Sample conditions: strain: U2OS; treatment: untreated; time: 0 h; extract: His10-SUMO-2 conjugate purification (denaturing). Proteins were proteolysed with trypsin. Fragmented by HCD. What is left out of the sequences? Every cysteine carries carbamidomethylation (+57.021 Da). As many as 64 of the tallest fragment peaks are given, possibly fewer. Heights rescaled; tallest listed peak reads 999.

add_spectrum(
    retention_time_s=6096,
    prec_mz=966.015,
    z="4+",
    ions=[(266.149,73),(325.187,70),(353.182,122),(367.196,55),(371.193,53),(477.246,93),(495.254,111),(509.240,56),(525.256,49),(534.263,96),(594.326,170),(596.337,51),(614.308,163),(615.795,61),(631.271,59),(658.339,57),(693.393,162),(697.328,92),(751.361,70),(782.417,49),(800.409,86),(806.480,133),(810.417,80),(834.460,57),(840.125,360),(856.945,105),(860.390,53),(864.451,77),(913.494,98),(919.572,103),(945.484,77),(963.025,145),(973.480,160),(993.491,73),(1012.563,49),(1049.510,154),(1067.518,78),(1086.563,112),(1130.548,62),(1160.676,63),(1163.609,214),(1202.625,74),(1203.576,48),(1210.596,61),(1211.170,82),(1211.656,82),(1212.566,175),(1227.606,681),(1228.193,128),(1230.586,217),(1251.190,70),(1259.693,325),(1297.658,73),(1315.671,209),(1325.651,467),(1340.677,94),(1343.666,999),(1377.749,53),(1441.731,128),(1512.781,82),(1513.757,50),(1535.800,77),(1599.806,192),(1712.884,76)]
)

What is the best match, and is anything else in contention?
EQIYDVYRYLPPATQVVLISATLPHEILEM[Oxidation]TNK
Probability correct: 99%

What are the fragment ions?
b10: 1343.666
y10: 1227.606
b10-H2O: 1325.651
y23+++: 840.125
y23++: 1259.693
b9: 1230.586
y10-CH4SO: 1163.609
a10: 1315.671
y14: 1599.806
b9-H2O: 1212.566
internal PPATQV: 594.326
y10++: 614.308
b8-H2O: 1049.510
y17++: 963.025
y12: 1441.731
b3-H2O: 353.182
internal PPATQ: 495.254
y15++: 856.945
y16++: 913.494
b4: 534.263
y11: 1340.677
internal LPHE: 477.246
y14++: 800.409
y13: 1512.781
y22++: 1211.170
b8: 1067.518
y7: 864.451
y14-CH4SO: 1535.800
y15: 1712.884
internal PPA: 266.149
y8: 993.491
y6: 751.361
y23-NH3++: 1251.190
y9: 1130.548
y10-NH3: 1210.596
b9++: 615.795
b5-H2O: 631.271
y4: 509.240
internal PPAT: 367.196
y12-CH4SO: 1377.749
b3: 371.193
internal PATQVV: 596.337
b8-H2O++: 525.256
y18++: 1012.563